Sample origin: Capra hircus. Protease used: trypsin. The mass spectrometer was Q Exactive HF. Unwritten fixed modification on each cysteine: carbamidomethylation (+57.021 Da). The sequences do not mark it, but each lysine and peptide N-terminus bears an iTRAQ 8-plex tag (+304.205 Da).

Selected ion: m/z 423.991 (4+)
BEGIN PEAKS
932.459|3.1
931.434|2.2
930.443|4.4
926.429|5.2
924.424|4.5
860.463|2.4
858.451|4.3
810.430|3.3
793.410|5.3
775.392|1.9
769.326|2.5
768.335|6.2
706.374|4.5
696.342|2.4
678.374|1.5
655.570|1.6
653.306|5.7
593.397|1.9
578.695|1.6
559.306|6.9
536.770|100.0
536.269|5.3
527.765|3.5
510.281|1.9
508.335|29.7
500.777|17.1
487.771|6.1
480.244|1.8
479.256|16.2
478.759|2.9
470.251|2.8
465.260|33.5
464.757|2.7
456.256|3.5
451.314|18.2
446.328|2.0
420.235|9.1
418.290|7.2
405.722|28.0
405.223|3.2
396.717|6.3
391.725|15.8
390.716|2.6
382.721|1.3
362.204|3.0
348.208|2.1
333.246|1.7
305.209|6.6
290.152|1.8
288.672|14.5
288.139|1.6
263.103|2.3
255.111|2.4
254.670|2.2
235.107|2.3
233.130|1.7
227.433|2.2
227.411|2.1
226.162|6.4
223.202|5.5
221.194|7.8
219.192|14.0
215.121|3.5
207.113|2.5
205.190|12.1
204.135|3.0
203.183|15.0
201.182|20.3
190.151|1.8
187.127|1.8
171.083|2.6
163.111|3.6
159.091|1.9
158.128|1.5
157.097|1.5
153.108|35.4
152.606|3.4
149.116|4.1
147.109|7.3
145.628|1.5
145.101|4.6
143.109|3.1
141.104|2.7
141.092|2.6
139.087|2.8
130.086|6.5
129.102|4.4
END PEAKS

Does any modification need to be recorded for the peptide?
No modifications to list.

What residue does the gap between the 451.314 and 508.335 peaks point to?
That is a gap of 57.021, so it matches glycine (G) (residue mass 57.021).

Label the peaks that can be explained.
internal FS-CO 207.113; y1²⁺ 226.162; internal FS 235.107; y2²⁺ 254.670; b2²⁺ 288.672; cleaved tag 305.209; b3²⁺ 362.204; b4-H2O²⁺ 396.717; b4²⁺ 405.722; b1 420.235; y1 451.314; b5-H2O²⁺ 470.251; b5²⁺ 479.256; y2 508.335; b6-H2O²⁺ 527.765; b6²⁺ 536.770; y7²⁺ 559.306; b3-NH3 706.374; b4-NH3 793.410; b4 810.430

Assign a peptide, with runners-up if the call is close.
DRFSFDLGK (confidence 0.99)

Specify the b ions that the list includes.
b1, b2, b3, b4, b5 and b6.

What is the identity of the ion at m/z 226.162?
You are looking at y1²⁺ at m/z 226.162, which corresponds to the last residue (K), charge 2+.

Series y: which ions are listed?
y1, y2 and y7.

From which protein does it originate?
peptidylprolyl isomerase (A0A8C2NN23), residues 75 to 83; the same sequence is also encoded elsewhere (other genes: 3).